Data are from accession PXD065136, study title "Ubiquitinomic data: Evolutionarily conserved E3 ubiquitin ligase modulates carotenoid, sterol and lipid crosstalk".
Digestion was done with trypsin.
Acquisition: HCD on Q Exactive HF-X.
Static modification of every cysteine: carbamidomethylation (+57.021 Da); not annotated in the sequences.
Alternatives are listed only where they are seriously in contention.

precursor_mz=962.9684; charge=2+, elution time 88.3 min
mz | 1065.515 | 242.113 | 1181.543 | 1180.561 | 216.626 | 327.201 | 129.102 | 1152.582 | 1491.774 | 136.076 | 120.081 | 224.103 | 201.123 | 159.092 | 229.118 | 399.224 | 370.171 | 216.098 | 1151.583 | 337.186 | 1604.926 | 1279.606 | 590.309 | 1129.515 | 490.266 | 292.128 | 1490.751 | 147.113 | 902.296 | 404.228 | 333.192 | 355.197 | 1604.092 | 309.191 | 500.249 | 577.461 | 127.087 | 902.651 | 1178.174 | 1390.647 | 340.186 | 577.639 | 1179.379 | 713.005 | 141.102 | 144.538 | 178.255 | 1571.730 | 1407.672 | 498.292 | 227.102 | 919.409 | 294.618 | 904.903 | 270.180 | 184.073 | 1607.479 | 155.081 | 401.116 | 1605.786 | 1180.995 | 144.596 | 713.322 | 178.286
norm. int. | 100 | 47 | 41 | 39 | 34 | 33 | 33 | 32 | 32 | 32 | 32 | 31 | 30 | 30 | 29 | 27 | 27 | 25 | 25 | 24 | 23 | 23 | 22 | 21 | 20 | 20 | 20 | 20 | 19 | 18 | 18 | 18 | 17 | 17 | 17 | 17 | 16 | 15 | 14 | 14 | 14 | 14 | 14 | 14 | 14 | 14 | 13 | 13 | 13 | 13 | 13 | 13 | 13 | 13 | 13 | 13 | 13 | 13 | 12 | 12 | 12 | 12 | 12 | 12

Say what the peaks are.
* 147.113 = y1
* 333.192 = y2
* 404.228 = y3
* 590.309 = y4
* 1065.515 = y9
* 1279.606 = y11
* 1407.672 = y12
* 155.081 = b2
* 242.113 = b3
* 355.197 = b4
* 129.102 = y1-H2O
* 1390.647 = y12-NH3
* 224.103 = b3-H2O
* 337.186 = b4-H2O
* 500.249 = b5-H2O
* 127.087 = a2
* 327.201 = a4
* 292.128 = int GSF
* 120.081 = imm(F)
* 136.076 = imm(Y)
* 159.092 = imm(W)

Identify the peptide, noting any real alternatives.
GPSLYQVDPSGSFWAWK (0.99)

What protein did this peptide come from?
20s proteasome subunit (A0A0F7SJQ3), residues 148 to 164.

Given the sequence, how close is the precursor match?
Taking 962.9651 as the calculated m/z, the error equals +3.5 ppm.

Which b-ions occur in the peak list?
b2, b3 and b4.